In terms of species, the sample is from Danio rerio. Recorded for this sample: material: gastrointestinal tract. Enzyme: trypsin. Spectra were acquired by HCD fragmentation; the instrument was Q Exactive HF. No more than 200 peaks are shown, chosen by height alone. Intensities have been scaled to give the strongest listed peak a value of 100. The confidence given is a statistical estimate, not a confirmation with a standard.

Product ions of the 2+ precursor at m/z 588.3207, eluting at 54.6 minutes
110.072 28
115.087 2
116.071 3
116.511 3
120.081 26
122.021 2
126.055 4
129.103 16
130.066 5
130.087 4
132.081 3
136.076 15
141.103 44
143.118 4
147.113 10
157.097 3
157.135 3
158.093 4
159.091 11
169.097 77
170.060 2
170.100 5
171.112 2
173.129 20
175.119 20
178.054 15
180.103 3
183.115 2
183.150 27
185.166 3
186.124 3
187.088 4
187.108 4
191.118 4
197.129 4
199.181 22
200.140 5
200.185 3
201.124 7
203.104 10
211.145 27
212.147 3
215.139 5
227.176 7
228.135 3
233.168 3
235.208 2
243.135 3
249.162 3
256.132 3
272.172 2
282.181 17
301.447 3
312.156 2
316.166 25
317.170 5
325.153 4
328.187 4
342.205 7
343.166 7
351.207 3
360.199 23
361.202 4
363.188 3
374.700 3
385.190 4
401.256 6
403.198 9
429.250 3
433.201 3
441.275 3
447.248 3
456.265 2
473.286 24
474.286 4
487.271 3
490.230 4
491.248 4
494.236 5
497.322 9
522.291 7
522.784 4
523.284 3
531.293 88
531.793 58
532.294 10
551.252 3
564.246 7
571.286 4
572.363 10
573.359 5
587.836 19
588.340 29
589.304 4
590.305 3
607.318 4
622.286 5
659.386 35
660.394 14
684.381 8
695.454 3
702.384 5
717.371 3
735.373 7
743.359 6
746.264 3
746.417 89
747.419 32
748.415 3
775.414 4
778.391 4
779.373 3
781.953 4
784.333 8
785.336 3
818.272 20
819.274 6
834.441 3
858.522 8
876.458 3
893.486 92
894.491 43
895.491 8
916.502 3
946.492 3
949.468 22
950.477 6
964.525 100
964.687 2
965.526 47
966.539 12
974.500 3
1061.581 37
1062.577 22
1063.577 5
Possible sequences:
1) LLDVLMQESK | 90%
PTMs: none | Chemical formula: C51H90N12O17S | Theoretical neutral mass: 1174.6268 Da | Mass error: +0.1 ppm | Intensity explained: 7% | Bond coverage: 7 of 9 | From protein: Cyclin-dependent kinase 1 (cdk1, Q7T3L7) | Taxon: Danio rerio
Matched peaks: 129.103 -> y1-18, 130.087 -> y1-17, 147.113 -> y1, 199.181 -> a2, 200.185 -> a2 M+1, 227.176 -> b2, 342.205 -> b3, 363.188 -> y3, 441.275 -> b4, 491.248 -> y4, 622.286 -> y5, 735.373 -> y6, 834.441 -> y7, 949.468 -> y8, 950.477 -> y8 M+1
Likely interfering peptide: IPAFSSVIGQR (2+), giving 175.119 -> y1, 211.145 -> b2, 282.181 -> b3, 360.199 -> y3, 429.250 -> b4, 473.286 -> y4, 659.386 -> y6, 702.384 -> b7, 746.417 -> y7, 893.486 -> y8, 964.525 -> y9, 1061.581 -> y10